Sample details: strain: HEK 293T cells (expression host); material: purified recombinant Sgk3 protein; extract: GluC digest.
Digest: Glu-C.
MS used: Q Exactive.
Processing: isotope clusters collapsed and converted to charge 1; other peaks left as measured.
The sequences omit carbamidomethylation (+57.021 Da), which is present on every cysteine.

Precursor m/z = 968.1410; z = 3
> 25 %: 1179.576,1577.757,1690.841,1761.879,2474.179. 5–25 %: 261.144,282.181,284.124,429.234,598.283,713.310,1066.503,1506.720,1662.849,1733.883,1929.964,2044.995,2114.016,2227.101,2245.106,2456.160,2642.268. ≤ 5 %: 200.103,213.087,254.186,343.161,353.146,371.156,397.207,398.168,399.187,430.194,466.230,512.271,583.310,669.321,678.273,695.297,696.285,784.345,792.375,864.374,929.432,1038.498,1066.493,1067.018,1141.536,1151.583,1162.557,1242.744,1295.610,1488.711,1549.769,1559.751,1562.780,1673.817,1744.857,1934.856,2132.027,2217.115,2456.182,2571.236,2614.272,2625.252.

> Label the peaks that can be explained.
261.144 [y2], 429.234 [y4], 1141.536 [y11], 200.103 [b2], 792.375 [b7], 929.432 [b8], 1066.493 [b9], 1179.576 [b10], 1506.720 [b13], 1577.757 [b14], 1690.841 [b15], 1761.879 [b16], 1929.964 [b18], 2044.995 [b19], 2132.027 [b20], 2245.106 [b21], 2474.179 [b23], 2571.236 [b24], 2642.268 [b25], 2614.272 [y24-H2O], 1162.557 [b10-NH3], 1488.711 [b13-H2O], 1559.751 [b14-H2O], 1673.817 [b15-NH3], 1744.857 [b16-NH3], 2114.016 [b20-H2O], 2227.101 [b21-H2O], 2456.160 [b23-H2O], 2625.252 [b25-NH3], 1038.498 [a9], 1151.583 [a10], 1549.769 [a14], 1662.849 [a15], 1733.883 [a16], 2217.115 [a21], 213.087 [internal DP], 282.181 [internal LAP], 284.124 [internal PAD], 343.161 [internal LND], 371.156 [internal PADS], 397.207 [internal DPAI], 398.168 [internal NDPA], 399.187 [internal PTEA], 430.194 [internal DSLN], 512.271 [internal PTEAL], 583.310 [internal PTEALA], 598.283 [internal PADSLN]

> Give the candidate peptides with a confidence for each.
AQAQQQHHHLPTEALAPADSLNDPAIE
Est. probability: 99%